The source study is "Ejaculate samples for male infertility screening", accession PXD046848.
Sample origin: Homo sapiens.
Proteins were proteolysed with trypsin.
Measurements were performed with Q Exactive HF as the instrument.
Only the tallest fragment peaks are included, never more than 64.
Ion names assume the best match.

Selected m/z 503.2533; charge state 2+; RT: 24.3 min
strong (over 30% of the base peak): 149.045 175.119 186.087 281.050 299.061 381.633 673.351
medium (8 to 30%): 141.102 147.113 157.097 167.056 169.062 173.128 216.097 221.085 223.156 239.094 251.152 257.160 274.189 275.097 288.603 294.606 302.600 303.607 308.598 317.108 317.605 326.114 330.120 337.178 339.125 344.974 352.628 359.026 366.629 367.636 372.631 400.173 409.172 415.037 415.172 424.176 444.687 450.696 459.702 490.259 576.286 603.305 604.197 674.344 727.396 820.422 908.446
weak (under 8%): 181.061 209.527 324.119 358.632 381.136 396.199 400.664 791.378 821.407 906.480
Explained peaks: b2-NH3 at 169.06; y1 at 175.12; b2 at 186.09; y5(2+) at 337.18; y4 at 576.29; y5 at 673.35; y6 at 820.42
Peptide: GQFPNLC(+71.04)R
Posterior probability: 0.35
Alternative assignments: none of these (prob. 0.65)